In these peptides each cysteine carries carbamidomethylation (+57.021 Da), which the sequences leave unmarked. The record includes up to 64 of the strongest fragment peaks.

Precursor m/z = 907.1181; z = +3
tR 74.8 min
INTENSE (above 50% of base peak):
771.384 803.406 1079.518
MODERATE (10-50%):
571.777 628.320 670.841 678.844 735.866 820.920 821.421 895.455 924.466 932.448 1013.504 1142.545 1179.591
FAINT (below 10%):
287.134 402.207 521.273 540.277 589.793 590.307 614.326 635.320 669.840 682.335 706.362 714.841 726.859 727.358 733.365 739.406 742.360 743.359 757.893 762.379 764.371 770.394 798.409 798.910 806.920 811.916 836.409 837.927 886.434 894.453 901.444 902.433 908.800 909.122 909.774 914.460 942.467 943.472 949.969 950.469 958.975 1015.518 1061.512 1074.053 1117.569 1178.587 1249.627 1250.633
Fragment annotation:
521.27,y4
635.32,y5
706.36,y6
803.41,y7
402.21,y7++
932.45,y8
1079.52,y9
1178.59,y10
589.79,y10++
1249.63,y11
682.34,y12++
742.36,b6
942.47,b8
1013.50,b9
1142.55,b10
571.78,b10++
628.32,b11++
678.84,b12++
735.87,b13++
771.38,b14++
820.92,b15++
894.45,b16++
958.98,b17++
739.41,y7-CH4SO
1015.52,y9-CH4SO
1061.51,y9-H2O
924.47,b8-H2O
669.84,b12-H2O++
726.86,b13-H2O++
727.36,b13-NH3++
762.38,b14-H2O++
811.92,b15-H2O++
949.97,b17-H2O++
950.47,b17-NH3++
901.44,precursor-NH3+++
287.13,internal-TNA
821.42,b15++ isotope
943.47,b8 isotope
1179.59,y10 isotope
1250.63,y11 isotope
Likeliest peptide: AYHEQLTVAEITNAVFEPANQM[Oxidation]VK
Est. probability: 99%
PTMs: oxidation on M22
Formula: C120H187N31O39S
Calculated mass: 2718.3323 Da
Share of listed intensity explained: 83%
Cleavages seen: 14 of 23
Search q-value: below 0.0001
Measured neutral mass: 2718.332 Da
Residues whose order the peaks leave open: A1-L6, T7-V8, Q21-K24

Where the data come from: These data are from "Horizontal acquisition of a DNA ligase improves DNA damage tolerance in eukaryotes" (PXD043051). Sample organism: Adineta vaga. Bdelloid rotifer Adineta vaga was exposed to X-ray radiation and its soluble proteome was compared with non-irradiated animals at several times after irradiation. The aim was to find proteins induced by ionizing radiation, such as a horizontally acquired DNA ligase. Experimental condition: material: whole animal soluble protein extract. The peptides come from proteins digested with trypsin. Analysis was carried out on timsTOF Pro.